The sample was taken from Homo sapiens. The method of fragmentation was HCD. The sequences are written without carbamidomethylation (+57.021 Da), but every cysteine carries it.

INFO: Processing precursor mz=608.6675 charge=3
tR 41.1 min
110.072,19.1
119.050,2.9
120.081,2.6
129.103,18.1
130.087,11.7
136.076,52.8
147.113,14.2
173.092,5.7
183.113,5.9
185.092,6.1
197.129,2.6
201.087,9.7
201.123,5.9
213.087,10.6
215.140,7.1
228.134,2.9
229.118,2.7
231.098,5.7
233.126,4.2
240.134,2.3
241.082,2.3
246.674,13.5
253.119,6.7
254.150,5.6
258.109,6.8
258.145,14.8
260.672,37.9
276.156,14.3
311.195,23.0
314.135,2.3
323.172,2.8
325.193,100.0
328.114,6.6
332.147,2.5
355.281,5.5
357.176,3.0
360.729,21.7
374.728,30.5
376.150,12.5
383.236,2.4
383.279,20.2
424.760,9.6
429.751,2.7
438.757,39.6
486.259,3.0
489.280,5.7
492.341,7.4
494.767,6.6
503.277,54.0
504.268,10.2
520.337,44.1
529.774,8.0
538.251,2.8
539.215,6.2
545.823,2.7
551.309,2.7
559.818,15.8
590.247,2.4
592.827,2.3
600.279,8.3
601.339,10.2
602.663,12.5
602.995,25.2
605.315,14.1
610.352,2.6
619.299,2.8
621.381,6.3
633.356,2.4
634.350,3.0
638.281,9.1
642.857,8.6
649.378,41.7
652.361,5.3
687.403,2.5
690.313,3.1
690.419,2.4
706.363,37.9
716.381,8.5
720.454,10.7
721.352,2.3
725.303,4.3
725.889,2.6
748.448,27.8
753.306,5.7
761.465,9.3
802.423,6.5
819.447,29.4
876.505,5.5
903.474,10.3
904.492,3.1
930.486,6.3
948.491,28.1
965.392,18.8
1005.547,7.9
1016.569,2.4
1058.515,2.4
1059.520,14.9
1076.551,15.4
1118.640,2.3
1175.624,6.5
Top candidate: RLLHEVQELTTEVEK (99%)
Formula: C79H134N22O27
Monoisotopic mass: 1822.9789 Da
Precursor mass error: +1.0 ppm
Bonds covered: 11 of 14
Protein match: Dynactin subunit 2 (DCTN2, Q13561)
Organism: Homo sapiens
Neutral mass: 1822.981 Da
Residues the ladder does not order: R1-L3, E12-V13
Peak assignments:
b5++	325.193
b8++	503.277
b4	520.337
b5	649.378
b7++	438.757
y6	706.363
b4++	260.672
b6++	374.728
y7	819.447
y8	948.491
b6	748.448
precursor-NH3+++	602.995
b3	383.279
H immonium	110.072
y1-H2O	129.103
b9++	559.818
y9	1076.551
y9-NH3	1059.520
y2-H2O	258.145
y2	276.156
y1	147.113
y5	605.315
precursor-H2O+++	602.663
y1-NH3	130.087
a6	720.454
int TE-H2O	213.087
y4	504.268
b10-H2O++	601.339
b12-H2O++	716.381
y9-H2O++	529.774
b8	1005.547
a4	492.341
int LT	215.140
int QE	258.109
b8-NH3++	494.767
y10	1175.624
y7-NH3	802.423
y8-H2O	930.486
a5	621.381
int EV-CO	201.123
int TE	231.098
b7	876.505
a3	355.281
b11-NH3++	652.361
y4-H2O	486.259
int EVQ	357.176
int VQ	228.134
b9-NH3++	551.309
b7-H2O++	429.751
int EV	229.118
int LT-H2O	197.129
int TTE	332.147
int TTE-H2O	314.135
b9	1118.640